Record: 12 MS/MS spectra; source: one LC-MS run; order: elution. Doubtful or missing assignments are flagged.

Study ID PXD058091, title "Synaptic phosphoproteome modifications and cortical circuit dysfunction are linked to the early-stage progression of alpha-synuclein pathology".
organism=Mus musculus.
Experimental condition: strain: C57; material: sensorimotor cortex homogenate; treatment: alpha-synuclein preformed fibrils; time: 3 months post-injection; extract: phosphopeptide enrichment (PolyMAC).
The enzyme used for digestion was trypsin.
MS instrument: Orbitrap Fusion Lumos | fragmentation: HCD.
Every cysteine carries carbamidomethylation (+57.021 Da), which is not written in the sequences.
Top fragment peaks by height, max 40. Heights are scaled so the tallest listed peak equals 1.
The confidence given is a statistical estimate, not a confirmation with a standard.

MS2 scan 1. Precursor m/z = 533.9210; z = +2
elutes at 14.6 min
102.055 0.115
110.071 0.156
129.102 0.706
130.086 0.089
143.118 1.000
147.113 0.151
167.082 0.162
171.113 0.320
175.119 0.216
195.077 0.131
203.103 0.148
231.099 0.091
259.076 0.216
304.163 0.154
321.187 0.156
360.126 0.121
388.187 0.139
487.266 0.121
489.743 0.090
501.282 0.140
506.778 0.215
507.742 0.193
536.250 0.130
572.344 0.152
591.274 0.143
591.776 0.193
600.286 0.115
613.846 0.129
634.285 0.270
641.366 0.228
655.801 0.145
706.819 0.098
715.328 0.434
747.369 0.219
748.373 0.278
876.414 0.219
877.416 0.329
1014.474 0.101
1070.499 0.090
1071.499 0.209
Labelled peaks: no assignments
Candidates, best first: no confident match
Measured neutral mass: 1065.827 Da

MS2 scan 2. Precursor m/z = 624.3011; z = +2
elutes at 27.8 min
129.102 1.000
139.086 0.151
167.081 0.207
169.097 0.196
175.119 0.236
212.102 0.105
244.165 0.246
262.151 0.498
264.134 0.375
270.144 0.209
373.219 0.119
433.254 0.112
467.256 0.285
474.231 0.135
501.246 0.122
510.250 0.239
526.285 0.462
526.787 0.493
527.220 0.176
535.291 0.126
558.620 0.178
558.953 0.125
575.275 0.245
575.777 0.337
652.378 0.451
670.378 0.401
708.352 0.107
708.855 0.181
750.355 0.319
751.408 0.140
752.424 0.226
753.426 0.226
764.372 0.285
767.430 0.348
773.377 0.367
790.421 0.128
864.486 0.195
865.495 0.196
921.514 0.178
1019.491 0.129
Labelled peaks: no assignments
Candidates, best first: not identified
Measured neutral mass: 1246.588 Da

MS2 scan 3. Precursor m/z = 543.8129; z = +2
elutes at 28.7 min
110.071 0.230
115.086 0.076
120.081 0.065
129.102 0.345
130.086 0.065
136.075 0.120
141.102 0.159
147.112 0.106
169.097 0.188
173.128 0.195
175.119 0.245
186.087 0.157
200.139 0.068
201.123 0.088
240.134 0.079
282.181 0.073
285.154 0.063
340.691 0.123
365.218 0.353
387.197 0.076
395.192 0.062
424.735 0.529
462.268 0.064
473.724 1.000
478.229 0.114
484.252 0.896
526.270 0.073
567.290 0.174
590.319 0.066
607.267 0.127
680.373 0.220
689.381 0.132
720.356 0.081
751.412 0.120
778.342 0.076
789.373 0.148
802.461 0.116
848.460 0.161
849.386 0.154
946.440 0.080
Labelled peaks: 129.102 y1-H2O, 130.086 y1-NH3, 147.112 y1, 186.087 b2, 285.154 b3, 590.319 y5, 689.381 y6, 802.461 y7
Candidates, best first:
#1 ANVIVVDTQK (0.90)
Chemical formula: C47H83N13O16 | Precursor error: +2.9 ppm | Measured neutral mass: 1085.611 Da | Order not shown by the fragments: A1-N2, V6-Q9

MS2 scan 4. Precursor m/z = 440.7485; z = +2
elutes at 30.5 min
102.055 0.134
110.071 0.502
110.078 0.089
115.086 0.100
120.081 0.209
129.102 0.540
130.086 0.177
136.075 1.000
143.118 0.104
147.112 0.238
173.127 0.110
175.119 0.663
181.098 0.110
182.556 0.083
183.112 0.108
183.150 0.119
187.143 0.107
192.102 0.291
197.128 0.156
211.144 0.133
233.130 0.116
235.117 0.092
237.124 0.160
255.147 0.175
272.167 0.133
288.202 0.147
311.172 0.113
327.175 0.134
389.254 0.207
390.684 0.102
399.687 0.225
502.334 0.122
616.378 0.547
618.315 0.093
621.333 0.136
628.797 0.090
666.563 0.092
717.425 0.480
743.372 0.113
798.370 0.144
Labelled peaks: 136.075 imm Y, 175.119 y1, 237.124 a2, 288.202 y2, 389.254 y3, 502.334 y4, 616.378 y5, 717.425 y6
Candidates, best first:
#1 YTNLTLR (0.98)
Chemical formula: C39H65N11O12 | Precursor error: +1.2 ppm | Measured neutral mass: 879.482 Da | Order not shown by the fragments: none

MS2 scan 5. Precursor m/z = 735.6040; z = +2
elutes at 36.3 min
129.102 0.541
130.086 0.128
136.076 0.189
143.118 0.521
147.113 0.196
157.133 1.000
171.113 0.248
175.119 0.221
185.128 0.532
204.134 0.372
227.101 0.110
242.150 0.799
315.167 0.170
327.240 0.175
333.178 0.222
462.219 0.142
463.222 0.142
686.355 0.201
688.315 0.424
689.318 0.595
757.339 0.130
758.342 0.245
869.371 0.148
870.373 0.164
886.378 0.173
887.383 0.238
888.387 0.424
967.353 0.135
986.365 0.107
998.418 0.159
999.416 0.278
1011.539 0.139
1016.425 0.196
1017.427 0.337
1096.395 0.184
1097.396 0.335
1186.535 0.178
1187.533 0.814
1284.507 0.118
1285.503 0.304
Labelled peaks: no assignments
Candidates, best first: unassigned
Measured neutral mass: 1469.193 Da

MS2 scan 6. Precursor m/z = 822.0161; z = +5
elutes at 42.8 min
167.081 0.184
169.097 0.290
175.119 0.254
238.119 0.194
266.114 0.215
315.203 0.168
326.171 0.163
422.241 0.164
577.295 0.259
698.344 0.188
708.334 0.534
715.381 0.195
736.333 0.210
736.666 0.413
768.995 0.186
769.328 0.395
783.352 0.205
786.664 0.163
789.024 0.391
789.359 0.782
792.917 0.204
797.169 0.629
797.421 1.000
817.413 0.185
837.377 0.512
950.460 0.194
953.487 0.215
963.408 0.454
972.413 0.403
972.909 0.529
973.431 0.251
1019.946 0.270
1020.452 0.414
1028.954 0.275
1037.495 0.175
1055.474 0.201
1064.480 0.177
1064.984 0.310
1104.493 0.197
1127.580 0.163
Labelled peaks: no assignments
Candidates, best first: unassigned
Measured neutral mass: 4105.044 Da

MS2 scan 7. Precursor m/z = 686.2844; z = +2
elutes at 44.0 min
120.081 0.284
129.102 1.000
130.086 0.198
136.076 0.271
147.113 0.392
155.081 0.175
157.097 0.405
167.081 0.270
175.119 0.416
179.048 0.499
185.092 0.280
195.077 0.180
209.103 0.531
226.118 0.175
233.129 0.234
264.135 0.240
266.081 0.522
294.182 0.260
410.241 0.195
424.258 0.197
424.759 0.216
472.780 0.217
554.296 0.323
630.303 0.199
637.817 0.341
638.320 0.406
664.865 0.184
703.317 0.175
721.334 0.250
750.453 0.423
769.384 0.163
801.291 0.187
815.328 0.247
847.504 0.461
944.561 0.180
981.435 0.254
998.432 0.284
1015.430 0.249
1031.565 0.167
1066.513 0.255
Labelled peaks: no assignments
Candidates, best first: no confident match
Measured neutral mass: 1370.554 Da

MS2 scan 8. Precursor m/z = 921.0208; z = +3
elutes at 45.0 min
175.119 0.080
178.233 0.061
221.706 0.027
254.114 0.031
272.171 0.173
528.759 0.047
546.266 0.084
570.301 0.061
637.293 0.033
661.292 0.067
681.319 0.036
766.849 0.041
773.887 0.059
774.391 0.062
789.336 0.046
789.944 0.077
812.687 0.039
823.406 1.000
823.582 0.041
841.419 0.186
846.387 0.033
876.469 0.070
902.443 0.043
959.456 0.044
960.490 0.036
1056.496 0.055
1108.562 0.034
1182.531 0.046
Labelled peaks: no assignments
Candidates, best first: no reliable match
Measured neutral mass: 2760.041 Da

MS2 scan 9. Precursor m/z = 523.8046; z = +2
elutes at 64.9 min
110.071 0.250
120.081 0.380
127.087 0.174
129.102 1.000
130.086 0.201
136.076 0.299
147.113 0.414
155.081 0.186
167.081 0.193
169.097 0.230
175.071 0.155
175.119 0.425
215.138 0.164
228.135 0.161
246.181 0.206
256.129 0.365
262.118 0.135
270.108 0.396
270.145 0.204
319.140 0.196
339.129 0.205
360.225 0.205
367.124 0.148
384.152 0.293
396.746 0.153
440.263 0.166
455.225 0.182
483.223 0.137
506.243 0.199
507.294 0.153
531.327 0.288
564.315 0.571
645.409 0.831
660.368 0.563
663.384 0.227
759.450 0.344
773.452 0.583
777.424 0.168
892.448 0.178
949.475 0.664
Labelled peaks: 120.081 imm F, 175.071 b2, 175.119 y1, 270.145 b3-H2O, 531.327 y4-NH3, 645.409 y5, 759.450 y6
Candidates, best first:
#1 SSLNPILFR (0.80)
Measured neutral mass: 1045.595 Da

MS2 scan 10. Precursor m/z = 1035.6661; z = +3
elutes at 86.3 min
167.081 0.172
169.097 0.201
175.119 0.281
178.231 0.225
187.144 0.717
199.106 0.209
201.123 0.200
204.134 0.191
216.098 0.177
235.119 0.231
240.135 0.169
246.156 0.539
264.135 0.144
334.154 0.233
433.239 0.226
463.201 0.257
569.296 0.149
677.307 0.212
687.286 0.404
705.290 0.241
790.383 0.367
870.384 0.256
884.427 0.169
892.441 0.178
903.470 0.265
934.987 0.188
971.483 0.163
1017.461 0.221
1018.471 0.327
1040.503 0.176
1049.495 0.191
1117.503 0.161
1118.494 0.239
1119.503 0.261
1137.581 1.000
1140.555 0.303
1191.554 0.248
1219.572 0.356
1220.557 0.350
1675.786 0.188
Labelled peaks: no assignments
Candidates, best first: no reliable match
Measured neutral mass: 3103.976 Da

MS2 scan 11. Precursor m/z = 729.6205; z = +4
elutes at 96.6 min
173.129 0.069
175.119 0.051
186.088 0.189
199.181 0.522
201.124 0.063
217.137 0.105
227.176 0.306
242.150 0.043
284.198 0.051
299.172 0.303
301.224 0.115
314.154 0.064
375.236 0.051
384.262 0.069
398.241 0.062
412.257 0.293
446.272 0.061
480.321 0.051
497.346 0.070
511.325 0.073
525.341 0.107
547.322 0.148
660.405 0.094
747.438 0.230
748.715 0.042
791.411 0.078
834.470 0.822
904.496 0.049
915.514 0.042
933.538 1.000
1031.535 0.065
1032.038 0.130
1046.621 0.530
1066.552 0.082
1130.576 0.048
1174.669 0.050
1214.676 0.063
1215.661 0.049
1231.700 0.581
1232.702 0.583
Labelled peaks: no assignments
Candidates, best first: no reliable match
Measured neutral mass: 2914.453 Da
Seems to contain ions of: LIGQIVSSITASLR, 2+, precursor 729.44. Ions: 175.119 y1, 227.176 b2, 284.198 b3, 375.236 y3, 412.257 b4, 446.272 y4, 525.341 b5, 547.322 y5, 660.405 y6, 747.438 y7, 834.470 y8, 933.538 y9, 1046.621 y10, 1231.700 y12

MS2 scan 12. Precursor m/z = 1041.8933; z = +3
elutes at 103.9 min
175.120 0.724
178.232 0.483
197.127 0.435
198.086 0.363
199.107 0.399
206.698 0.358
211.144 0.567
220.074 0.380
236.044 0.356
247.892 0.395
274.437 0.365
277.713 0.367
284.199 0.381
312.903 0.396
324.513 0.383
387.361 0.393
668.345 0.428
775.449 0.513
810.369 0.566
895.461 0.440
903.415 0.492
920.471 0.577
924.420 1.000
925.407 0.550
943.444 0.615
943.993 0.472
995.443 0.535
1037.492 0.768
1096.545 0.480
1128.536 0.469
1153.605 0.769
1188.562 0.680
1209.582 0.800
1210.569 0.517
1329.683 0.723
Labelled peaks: no assignments
Candidates, best first: not identified
Measured neutral mass: 3122.658 Da